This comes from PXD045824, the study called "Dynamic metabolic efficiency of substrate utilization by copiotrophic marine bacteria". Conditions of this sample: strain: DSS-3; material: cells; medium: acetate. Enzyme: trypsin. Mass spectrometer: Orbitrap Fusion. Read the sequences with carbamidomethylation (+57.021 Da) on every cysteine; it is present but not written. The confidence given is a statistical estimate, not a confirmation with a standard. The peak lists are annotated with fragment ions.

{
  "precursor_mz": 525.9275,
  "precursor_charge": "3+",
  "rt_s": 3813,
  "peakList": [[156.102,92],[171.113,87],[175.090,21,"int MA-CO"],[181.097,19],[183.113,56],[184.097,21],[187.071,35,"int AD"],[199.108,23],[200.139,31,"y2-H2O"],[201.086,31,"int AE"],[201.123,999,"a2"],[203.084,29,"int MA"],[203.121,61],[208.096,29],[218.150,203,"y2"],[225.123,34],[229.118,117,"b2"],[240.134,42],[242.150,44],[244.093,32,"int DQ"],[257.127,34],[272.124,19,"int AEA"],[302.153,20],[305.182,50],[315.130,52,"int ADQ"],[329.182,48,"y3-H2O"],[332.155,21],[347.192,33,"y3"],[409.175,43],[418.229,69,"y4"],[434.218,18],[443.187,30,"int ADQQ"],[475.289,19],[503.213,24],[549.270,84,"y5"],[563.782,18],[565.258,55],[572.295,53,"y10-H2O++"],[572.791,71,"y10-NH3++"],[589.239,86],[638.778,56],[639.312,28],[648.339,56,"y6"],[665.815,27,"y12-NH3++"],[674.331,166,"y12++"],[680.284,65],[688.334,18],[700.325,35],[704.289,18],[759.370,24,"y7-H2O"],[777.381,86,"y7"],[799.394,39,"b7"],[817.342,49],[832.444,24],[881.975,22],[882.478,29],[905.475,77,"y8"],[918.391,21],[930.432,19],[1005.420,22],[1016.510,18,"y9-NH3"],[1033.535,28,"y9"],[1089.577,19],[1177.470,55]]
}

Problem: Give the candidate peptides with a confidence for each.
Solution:
1) DIADQQKEVMAEAK (very strong, 99%)
Further peaks fit a co-eluting peptide: VAMVGDSTHDMMAGR (3+, m/z 526.57): b2 171.113 | b3 302.153 | y4 434.218 | y5 565.258 | y6 680.284 | y7 817.342 | y8 918.391 | y9 1005.420 | y11 1177.470